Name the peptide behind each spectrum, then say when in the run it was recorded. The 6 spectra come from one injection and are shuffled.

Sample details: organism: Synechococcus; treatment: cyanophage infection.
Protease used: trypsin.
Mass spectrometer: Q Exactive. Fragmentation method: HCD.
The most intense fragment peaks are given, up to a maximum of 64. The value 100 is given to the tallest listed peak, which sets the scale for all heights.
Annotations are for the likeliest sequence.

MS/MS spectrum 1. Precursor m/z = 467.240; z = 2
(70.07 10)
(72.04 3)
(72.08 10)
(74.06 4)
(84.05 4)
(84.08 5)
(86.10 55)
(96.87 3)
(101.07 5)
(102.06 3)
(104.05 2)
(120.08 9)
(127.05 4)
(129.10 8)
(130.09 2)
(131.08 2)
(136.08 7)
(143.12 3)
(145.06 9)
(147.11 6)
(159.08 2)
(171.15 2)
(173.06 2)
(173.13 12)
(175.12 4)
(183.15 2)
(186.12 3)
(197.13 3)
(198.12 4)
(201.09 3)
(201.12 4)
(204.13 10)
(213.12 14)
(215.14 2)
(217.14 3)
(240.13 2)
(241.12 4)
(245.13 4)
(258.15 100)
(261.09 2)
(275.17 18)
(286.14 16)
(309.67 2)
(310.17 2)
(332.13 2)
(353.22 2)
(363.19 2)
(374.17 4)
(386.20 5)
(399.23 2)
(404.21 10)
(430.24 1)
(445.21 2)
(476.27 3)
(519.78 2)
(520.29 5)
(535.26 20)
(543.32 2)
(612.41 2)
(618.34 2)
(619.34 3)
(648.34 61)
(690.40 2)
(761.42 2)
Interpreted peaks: 84.05: imm E-H2O, 84.08: imm K-NH3, 86.10: imm L/I, 102.06: imm E, 104.05: imm M, 129.10: y(1)-H2O, 130.09: y(1)-NH3, 145.06: a(1), 147.11: y(1), 173.06: b(1), 186.12: y(2)-H2O, 201.09: int EA, 204.13: y(2), 217.14: int LM-CO, 245.13: int LM, 258.15: a(2), 261.09: int ME, 275.17: y(3), 286.14: b(2), 332.13: int MEA, 374.17: int LME, 386.20: y(4)-H2O, 399.23: b(3), 404.21: y(4), 445.21: int LMEA, 535.26: y(5), 648.34: y(6), 761.42: y(7)
Match: [Carbamidomethyl]-DILMEAGK, probability 85%; alternatively D[Carbamidomethyl]ILMEAGK, probability 5%
Too few site-determining ions to place the modification firmly.
Eluted at 111.0 min

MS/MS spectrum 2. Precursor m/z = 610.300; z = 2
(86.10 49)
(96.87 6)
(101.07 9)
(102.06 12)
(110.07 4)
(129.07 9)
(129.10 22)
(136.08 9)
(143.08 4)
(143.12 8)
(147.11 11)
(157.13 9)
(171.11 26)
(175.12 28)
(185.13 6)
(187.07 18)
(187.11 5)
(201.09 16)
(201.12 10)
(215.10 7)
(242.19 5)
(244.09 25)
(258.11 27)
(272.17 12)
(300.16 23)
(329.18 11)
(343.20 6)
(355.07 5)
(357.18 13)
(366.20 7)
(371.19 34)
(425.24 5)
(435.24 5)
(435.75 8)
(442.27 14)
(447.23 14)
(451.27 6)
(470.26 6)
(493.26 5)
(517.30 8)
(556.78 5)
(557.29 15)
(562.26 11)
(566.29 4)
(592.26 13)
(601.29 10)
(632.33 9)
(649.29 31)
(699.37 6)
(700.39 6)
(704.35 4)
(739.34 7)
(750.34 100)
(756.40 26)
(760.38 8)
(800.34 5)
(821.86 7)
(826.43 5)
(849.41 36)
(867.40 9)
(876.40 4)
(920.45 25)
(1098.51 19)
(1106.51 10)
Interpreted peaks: 86.10: imm L/I, 102.06: imm E, 143.12: a(2), 171.11: b(2), 175.12: y(1), 187.07: int GE, 201.09: int EA, 201.12: int VT, 258.11: int GEA, 300.16: b(3), 343.20: a(4), 357.18: int GEAV, 371.19: b(4), 442.27: a(5), 447.23: y(4), 470.26: b(5), 562.26: y(5), 649.29: y(6), 750.34: y(7), 849.41: y(8), 920.45: y(9), 1106.51: y(11)
Match: LGEAVTSDSANR, probability 99%
Eluted at 60.8 min

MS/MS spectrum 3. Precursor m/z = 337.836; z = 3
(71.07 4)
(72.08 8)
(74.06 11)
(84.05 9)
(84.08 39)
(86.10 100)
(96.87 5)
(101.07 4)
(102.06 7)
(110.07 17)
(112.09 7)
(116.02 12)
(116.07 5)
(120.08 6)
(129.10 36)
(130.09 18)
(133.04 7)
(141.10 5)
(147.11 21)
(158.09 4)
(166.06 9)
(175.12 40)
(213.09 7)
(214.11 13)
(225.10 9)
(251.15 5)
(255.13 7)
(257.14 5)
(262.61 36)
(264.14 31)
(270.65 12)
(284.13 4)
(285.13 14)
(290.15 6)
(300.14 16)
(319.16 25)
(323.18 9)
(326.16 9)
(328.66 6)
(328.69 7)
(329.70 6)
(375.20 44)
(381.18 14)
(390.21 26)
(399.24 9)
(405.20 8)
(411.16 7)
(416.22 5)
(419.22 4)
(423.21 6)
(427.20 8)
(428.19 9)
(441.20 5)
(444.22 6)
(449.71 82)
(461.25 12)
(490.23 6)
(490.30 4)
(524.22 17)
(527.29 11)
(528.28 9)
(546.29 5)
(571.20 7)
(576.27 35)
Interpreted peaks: 84.05: imm E-H2O, 86.10: imm L/I, 102.06: imm E, 110.07: imm H, 112.09: imm R-NH3, 158.09: y(1)-NH3, 175.12: y(1), 251.15: b(2), 300.14: y(7)+++, 319.16: b(5)++, 375.20: y(3), 381.18: y(6)++, 441.20: y(7)-NH3++, 449.71: y(7)++, 490.23: y(4), 524.22: int HRDN[Deamidated]
Match: IHRDN[Deamidated]AER, probability 90%
Eluted at 40.9 min

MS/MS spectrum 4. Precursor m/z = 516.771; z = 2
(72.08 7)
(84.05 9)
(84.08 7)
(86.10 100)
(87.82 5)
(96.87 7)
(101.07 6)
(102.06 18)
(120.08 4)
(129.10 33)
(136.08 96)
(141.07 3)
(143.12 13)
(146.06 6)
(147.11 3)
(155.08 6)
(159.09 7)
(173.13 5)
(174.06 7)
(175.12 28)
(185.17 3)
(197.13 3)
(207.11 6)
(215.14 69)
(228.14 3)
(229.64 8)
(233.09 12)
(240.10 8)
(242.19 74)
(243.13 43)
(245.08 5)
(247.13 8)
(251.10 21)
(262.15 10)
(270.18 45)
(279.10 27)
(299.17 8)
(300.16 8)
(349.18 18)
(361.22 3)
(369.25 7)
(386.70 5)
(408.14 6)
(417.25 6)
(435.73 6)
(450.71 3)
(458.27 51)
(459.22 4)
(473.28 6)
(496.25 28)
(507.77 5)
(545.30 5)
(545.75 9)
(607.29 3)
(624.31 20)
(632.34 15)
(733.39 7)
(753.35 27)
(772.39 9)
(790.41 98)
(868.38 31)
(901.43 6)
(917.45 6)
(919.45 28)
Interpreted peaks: 84.05: imm E-H2O, 86.10: imm L/I, 101.07: imm Q, 102.06: imm E, 175.12: y(1), 215.14: a(2), 243.13: b(2), 300.16: b(3), 386.70: y(7)-H2O++, 417.25: y(3), 507.77: prec-H2O++, 545.30: y(4), 632.34: y(5), 733.39: y(6), 790.41: y(7), 901.43: y(8)-H2O, 919.45: y(8)
Match: LEGTSQLER, probability 99%
Eluted at 68.1 min

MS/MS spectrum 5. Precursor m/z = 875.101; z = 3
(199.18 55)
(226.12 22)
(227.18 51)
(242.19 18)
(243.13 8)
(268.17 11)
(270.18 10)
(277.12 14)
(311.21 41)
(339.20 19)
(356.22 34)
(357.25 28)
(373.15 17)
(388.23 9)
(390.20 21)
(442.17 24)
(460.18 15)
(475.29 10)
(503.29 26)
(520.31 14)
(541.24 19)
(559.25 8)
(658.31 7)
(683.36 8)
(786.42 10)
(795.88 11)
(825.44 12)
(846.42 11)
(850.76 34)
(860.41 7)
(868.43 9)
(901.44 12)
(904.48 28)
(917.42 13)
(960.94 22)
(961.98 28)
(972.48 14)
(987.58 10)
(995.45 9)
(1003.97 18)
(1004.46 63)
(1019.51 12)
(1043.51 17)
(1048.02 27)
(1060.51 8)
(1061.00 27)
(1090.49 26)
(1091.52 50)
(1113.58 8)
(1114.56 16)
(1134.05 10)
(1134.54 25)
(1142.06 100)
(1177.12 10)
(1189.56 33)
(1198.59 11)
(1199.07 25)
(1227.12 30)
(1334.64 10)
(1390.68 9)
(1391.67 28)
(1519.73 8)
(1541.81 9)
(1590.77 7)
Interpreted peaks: 199.18: a(2), 227.18: b(2), 242.19: y(2)-H2O, 243.13: int LE, 277.12: int EF, 356.22: b(3), 357.25: y(3), 390.20: int LEF, 475.29: a(4), 503.29: b(4), 520.31: y(4), 786.42: y(6), 795.88: y(15)++, 901.44: y(7), 917.42: y(17)++, 960.94: y(18)++, 972.48: y(8), 995.45: y(19)-H2O++, 1004.46: y(19)++, 1043.51: y(9), 1061.00: y(20)++, 1114.56: y(10), 1134.54: y(21)++, 1199.07: y(22)++, 1334.64: y(12), 1391.67: y(13), 1519.73: y(14), 1590.77: y(15)
Match: LLEFLSSDQAQGGYAAAN[Deamidated]HEYPLK, probability 90%
Eluted at 175.0 min

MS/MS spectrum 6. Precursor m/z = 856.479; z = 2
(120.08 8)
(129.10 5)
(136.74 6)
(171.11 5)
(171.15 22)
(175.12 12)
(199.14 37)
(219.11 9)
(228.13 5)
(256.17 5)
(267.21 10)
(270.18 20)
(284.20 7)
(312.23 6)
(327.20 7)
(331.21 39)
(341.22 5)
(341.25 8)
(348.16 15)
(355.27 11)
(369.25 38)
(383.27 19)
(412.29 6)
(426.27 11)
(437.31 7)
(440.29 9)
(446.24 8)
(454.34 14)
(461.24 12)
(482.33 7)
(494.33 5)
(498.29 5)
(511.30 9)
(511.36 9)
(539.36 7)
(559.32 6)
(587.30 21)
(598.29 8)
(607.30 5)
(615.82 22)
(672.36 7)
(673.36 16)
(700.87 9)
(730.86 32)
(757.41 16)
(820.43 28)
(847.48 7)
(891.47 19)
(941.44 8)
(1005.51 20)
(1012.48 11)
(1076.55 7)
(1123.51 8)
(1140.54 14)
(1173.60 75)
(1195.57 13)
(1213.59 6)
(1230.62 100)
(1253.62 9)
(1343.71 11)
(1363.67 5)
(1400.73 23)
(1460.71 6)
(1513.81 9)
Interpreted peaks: 120.08: imm F, 171.11: int LG, 171.15: a(2), 175.12: y(1), 199.14: b(2), 219.11: int AF, 228.13: int NL, 270.18: int VLG, 284.20: int LGL, 312.23: b(3), 331.21: y(3), 341.22: int LGLG, 341.25: a(4), 369.25: b(4), 383.27: int VLGL, 446.24: y(4), 454.34: a(5), 482.33: b(5), 511.36: a(6), 539.36: b(6), 559.32: y(5), 587.30: y(11)++, 607.30: y(12)-NH3++, 615.82: y(12)++, 672.36: y(13)++, 673.36: y(6), 700.87: y(14)++, 757.41: y(15)++, 820.43: y(7), 847.48: prec-H2O++, 891.47: y(8), 1005.51: y(9), 1076.55: y(10), 1173.60: y(11), 1213.59: y(12)-NH3, 1230.62: y(12), 1343.71: y(13), 1400.73: y(14), 1513.81: y(15)
Match: VVLGLGPANAFNLDGVR, probability 99%
Eluted at 195.7 min